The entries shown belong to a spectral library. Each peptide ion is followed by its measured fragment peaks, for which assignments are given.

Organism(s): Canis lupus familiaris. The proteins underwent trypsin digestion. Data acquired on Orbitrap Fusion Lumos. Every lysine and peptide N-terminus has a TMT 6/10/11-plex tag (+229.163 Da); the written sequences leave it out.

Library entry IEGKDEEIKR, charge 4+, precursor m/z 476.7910
```
(102.055 5.0%) = immonium E
(112.087 4.6%) = immonium R-NH3
(136.076 6.0%)
(158.093 6.7%) = y1-NH3
(173.150 6.9%)
(175.119 35.4%) = y1
(188.160 5.3%)
(230.171 100.0%) = tag ion
(248.181 7.8%)
(301.208 4.3%)
(309.466 5.3%)
(315.260 9.9%) = a1
(343.255 11.8%) = b1
(359.213 7.6%)
(367.230 4.2%)
(376.277 15.9%)
(386.262 7.3%)
(430.251 4.7%)
(471.351 4.2%)
(472.298 9.8%) = b2
(515.352 18.8%) = y2-NH3
(523.347 7.5%)
(546.346 5.0%)
(551.829 5.7%)
(573.361 4.3%)
(577.004 6.0%)
(582.679 16.8%)
(592.678 5.4%)
(594.384 6.8%)
(595.328 4.5%)
(628.434 4.5%) = y3-NH3
(645.463 23.4%) = y3
(659.359 8.2%) = int. EGKD
(686.893 5.6%) = b8++
(695.400 4.8%)
(723.425 6.7%)
(741.592 6.3%)
(748.430 4.3%)
(774.507 15.6%) = y4
(776.415 6.2%)
(794.461 35.4%)
(812.961 8.7%)
(844.478 5.8%)
(846.489 9.6%)
(886.577 6.6%) = b4
(903.548 49.4%) = y5
(929.622 6.4%)
(934.542 50.2%)
(1001.606 69.2%) = b5
(1130.649 31.3%) = b6
(1178.502 4.8%)
(1231.700 14.3%) = a7
(1259.693 29.6%) = b7
(1265.535 6.7%)
(1404.779 7.3%)
(1438.801 5.1%)
(1561.898 9.3%) = y9
(1572.880 6.1%)
(1674.983 10.6%)
(1702.041 16.2%)
(1730.019 21.8%)
(1747.023 57.3%)
(1778.019 5.6%)
(1808.051 7.1%)
```
How sure: high

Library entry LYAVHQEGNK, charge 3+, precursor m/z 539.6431
```
(101.071 3.0%) = immonium Q
(110.071 45.8%) = immonium H
(155.092 3.6%)
(173.149 3.1%)
(186.153 2.4%)
(213.087 2.1%)
(229.167 2.5%)
(230.113 2.6%)
(230.170 54.5%) = tag ion
(241.082 5.2%)
(249.099 2.2%)
(266.125 6.9%) = int. HQ
(289.207 2.3%)
(313.208 6.2%)
(313.244 3.6%)
(315.260 4.3%) = a1
(317.203 9.5%)
(330.271 3.5%)
(343.255 13.9%) = b1
(376.241 8.4%)
(376.277 30.0%) = y1
(377.206 4.4%)
(398.298 2.2%)
(404.235 12.3%)
(426.293 8.2%)
(457.278 3.1%)
(478.324 2.9%) = a2
(490.320 9.5%) = y2
(505.318 2.8%)
(532.311 2.1%)
(547.343 46.9%) = y3
(564.308 2.6%) = b8++
(576.355 4.0%)
(577.358 88.8%) = b3
(588.358 15.5%)
(621.823 2.6%)
(638.375 5.4%)
(648.432 13.2%) = a4
(656.382 2.1%)
(658.377 6.7%) = y4-H2O
(675.426 3.3%)
(676.377 16.2%)
(676.427 80.9%) = b4
(701.444 5.3%)
(784.484 2.9%)
(785.491 6.1%) = a5
(786.433 14.9%) = y5-H2O
(787.420 18.2%) = y5-NH3
(804.446 20.6%) = y5
(813.486 24.4%) = b5
(830.511 14.3%)
(855.518 3.9%)
(858.528 7.8%)
(906.466 10.0%)
(922.528 2.6%)
(930.558 6.8%)
(941.509 4.3%) = y6
(941.543 7.5%) = b6
(1011.632 27.0%)
(1013.643 100.0%)
(1059.622 2.3%)
(1070.586 3.0%) = b7
(1077.675 17.4%)
(1599.896 16.4%)
```
How sure: high

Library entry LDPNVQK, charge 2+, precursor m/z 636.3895
```
(110.071 5.7%)
(114.166 1.6%)
(116.239 1.4%)
(134.339 2.1%)
(173.149 4.1%)
(175.119 4.9%)
(176.160 2.5%)
(186.152 2.7%)
(212.103 4.4%) = int. PN
(230.158 4.2%)
(230.170 59.5%) = tag ion
(230.638 2.5%)
(234.004 2.5%)
(248.180 2.9%)
(252.349 2.7%)
(262.473 2.6%)
(298.292 2.7%)
(311.171 6.0%) = int. PNV
(313.243 2.8%)
(315.260 15.1%) = a1
(343.254 18.7%) = b1
(376.276 29.0%) = y1
(386.297 7.5%)
(440.271 2.9%) = b2-H2O
(458.282 100.0%) = b2
(487.306 3.4%) = y2-NH3
(504.335 15.7%) = y2
(522.360 4.2%)
(603.406 7.6%) = y3
(620.668 3.0%)
(651.390 3.0%)
(657.371 5.1%)
(659.385 3.6%)
(660.381 7.4%)
(669.378 8.9%) = b4
(717.447 4.9%) = y4
(740.456 6.0%) = a5
(768.449 6.8%) = b5
(797.472 4.4%) = y5-NH3
(814.412 5.1%)
(814.501 95.0%) = y5
(828.310 3.2%)
(896.511 6.5%) = b6
(914.523 3.9%)
(929.531 17.0%) = y6
(1042.610 5.9%)
(1099.632 5.1%)
(1113.650 6.0%)
(1114.651 15.4%)
(1116.659 19.0%)
(1253.767 4.4%)
```
How sure: high

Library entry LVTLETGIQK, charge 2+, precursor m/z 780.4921
```
(104.937 2.7%)
(109.587 2.4%)
(118.513 2.6%)
(120.207 2.9%)
(124.098 3.2%)
(153.098 4.1%)
(167.568 3.2%)
(173.150 9.2%)
(178.285 3.7%)
(230.171 100.0%) = tag ion
(230.183 5.9%)
(260.045 3.6%)
(313.244 5.5%)
(315.260 22.8%) = a1
(343.255 66.8%) = b1
(374.573 4.1%)
(376.277 35.3%) = y1
(391.893 4.2%)
(414.329 9.1%) = a2
(442.325 32.6%) = b2
(450.556 5.1%)
(463.311 5.7%)
(499.346 5.0%)
(504.337 26.4%) = y2
(518.720 4.3%)
(521.546 4.3%)
(525.362 5.0%) = b3-H2O
(543.374 21.5%) = b3
(564.913 4.7%)
(628.466 6.7%) = a4
(656.459 11.1%) = b4
(674.445 16.9%) = y4
(757.496 4.8%)
(758.477 6.3%)
(772.450 4.5%)
(775.493 21.8%) = y5
(785.500 19.7%) = b5
(886.549 11.9%) = b6
(904.539 22.5%) = y6
(943.574 11.3%) = b7
(1017.621 8.6%) = y7
(1028.662 6.4%) = a8
(1056.657 9.0%) = b8
(1118.670 32.1%) = y8
(1217.740 20.0%) = y9
(1330.822 7.4%)
(1401.857 6.1%)
(1404.863 17.5%)
```
How sure: high